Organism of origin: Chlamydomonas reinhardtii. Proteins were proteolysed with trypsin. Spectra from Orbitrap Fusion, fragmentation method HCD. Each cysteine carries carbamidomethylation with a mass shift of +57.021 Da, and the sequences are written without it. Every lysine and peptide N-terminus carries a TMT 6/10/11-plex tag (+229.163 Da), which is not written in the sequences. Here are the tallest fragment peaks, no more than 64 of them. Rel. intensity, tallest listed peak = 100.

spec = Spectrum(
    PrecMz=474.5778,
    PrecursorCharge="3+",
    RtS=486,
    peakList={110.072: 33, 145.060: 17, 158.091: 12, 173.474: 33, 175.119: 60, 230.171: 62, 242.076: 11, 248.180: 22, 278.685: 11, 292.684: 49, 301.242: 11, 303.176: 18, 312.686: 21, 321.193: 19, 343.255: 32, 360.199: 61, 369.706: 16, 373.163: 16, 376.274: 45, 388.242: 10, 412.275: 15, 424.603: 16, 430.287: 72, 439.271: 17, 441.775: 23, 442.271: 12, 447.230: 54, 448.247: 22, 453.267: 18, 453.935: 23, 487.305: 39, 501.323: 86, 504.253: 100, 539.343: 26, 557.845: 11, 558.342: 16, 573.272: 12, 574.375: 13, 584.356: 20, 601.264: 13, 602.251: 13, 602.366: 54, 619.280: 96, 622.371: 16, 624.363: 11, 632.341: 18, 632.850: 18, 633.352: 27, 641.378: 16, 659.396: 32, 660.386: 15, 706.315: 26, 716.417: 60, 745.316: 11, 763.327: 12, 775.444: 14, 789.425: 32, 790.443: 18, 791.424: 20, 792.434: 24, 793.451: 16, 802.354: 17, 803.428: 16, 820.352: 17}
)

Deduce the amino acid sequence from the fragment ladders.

Neutral precursor mass: 1420.712 Da, from m/z 474.5778 at charge 3+.

Reading from the C-terminal end, the y series starts at water plus a proton (19.018):
y1 175.119: +156.101 = R
y? 303.176: +128.057 = tentatively Q, or A + G, order unknown
y? 360.199: +57.023 = G
y? 447.230: +87.031 = S
y? 504.253: +57.023 = G
y? 619.280: +115.027 = perhaps D
y? 706.315: +87.035 = S
y? 763.327: +57.012 = G
y? 820.352: +57.025 = G
Interval from the last y ion to the full peptide (MH+): 601.37 = a gap of unknown composition

b ladder as read from the N-terminus, with a proton (1.007) as the base:
b1 343.255: +342.248 = L/I with the terminal +229.16
b2 430.287: +87.032 = S
b3 501.323: +71.036 = A
b4 602.366: +101.043 = T
b5 659.396: +57.030 = G
b6 716.417: +57.021 = G

Result: LSATGGS<gap 115.027>GSG<gap 128.057>R, incomplete where a mass is shown. I and L are not distinguished.

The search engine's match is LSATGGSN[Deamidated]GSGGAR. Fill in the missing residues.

N[Deamidated] weighs 115.027, for the gap of 115.027.
GA weighs 128.059, for the gap of 128.057.
The peptide's calculated mass is 1420.711 Da.

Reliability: 99%
Fragment matches: 175.119 y1 +R, 303.176 y3 +GA, 360.199 y4 +G, 447.230 y5 +S, 504.253 y6 +G, 619.280 y7 +N[Deamidated], 706.315 y8 +S, 763.327 y9 +G, 820.352 y10 +G, 343.255 b1 +L, 430.287 b2 +S, 501.323 b3 +A, 602.366 b4 +T, 659.396 b5 +G, 716.417 b6 +G, 158.091 y1-NH3, 601.264 y7-H2O, 602.251 y7-NH3, 745.316 y9-H2O, 373.163 y9-H2O²⁺, 802.354 y10-H2O, 412.275 b2-H2O, 584.356 b4-H2O, 641.378 b5-H2O, 574.375 a4, 145.060 int GS, 230.171 whole tag